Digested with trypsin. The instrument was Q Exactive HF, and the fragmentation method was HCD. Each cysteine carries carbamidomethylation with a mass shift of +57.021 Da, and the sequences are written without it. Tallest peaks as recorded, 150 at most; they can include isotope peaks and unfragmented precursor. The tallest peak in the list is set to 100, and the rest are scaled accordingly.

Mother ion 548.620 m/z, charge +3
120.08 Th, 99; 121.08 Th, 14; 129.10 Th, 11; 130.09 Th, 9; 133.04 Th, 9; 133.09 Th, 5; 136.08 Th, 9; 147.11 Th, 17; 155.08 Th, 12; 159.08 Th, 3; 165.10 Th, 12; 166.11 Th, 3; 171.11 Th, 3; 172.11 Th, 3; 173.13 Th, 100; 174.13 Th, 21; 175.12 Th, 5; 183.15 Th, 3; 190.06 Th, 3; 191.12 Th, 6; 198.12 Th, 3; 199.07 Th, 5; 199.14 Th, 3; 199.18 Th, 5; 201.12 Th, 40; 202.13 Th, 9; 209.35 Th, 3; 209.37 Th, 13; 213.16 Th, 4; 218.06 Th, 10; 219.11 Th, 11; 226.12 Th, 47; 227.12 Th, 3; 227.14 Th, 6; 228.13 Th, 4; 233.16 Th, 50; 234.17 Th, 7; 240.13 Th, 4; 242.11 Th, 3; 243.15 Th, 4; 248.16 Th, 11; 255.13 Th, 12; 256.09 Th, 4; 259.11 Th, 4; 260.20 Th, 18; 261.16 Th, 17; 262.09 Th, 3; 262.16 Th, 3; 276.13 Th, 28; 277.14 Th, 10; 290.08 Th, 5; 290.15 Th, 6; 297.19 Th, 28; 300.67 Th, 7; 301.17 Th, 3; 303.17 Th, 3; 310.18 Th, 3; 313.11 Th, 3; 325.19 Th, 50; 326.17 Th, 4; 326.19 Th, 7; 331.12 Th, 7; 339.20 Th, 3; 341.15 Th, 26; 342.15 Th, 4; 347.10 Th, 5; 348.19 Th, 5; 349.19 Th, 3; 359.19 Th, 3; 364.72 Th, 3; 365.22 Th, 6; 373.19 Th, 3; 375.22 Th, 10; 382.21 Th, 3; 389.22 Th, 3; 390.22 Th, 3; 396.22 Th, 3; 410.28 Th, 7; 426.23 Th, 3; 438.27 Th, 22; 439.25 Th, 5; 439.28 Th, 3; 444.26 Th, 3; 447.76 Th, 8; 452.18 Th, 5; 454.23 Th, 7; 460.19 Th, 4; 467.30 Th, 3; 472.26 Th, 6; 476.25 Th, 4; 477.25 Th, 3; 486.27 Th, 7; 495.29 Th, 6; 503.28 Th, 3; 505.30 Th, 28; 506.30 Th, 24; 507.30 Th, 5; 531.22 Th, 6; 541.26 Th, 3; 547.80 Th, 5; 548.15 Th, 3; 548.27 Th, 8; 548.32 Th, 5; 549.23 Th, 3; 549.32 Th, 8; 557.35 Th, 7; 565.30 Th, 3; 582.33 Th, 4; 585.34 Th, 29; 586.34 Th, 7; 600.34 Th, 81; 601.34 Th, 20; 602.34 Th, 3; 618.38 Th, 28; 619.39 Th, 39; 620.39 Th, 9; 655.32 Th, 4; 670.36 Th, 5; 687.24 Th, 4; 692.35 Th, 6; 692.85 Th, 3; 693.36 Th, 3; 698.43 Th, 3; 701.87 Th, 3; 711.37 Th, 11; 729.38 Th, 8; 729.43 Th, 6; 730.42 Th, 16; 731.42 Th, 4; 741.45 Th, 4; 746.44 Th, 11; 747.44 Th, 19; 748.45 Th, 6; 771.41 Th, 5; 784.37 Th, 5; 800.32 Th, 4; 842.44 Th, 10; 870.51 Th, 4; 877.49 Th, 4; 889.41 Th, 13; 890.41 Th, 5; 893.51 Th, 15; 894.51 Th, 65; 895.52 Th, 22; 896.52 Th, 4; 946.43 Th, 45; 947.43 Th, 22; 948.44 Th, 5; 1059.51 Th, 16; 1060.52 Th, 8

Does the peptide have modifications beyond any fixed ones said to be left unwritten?
No reportable modification.

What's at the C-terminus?
K = lysine.

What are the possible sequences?
* IFPGAVIGCEPQDLK [99%]

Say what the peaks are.
y1: 147.11
y2: 260.20
y3: 375.22
y4: 503.28
y5: 600.34
y5^2: 300.67
y6: 729.38
y7: 889.41
y8: 946.43
y9: 1059.51
y13^2: 692.35
b2: 261.16
b5: 486.27
b6: 585.34
b7: 698.43
y1-H2O: 129.10
y1-NH3: 130.09
y5-H2O: 582.33
y6-H2O: 711.37
a2: 233.16
a6: 557.35
PGA internal: 226.12
GAV internal: 228.13
PGAV internal: 325.19
PQD internal: 341.15
GCE internal: 347.10
FPGA internal: 373.19
PGAVI internal: 438.27
PQDL internal: 454.23
IGCE internal: 460.19
PGAVIG internal: 495.29
imm(F): 120.08
imm(C(cam)): 133.04
imm(F) M+1: 121.08
PGA internal M+1: 227.12
a2 M+1: 234.17
b2 M+1: 262.16
y5^2 M+1: 301.17
PGAV internal M+1: 326.19
PQD internal M+1: 342.15
PGAVI internal M+1: 439.28
b6 M+1: 586.34
y5 M+1: 601.34
y5 M+2: 602.34
y13^2 M+1: 692.85
y13^2 M+2: 693.36
y7 M+1: 890.41
y8 M+1: 947.43
y8 M+2: 948.44
y9 M+1: 1060.52

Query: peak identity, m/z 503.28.
The ion y4 gives the peak at m/z 503.28; it corresponds to the last 4 residues (QDLK), charge 1+.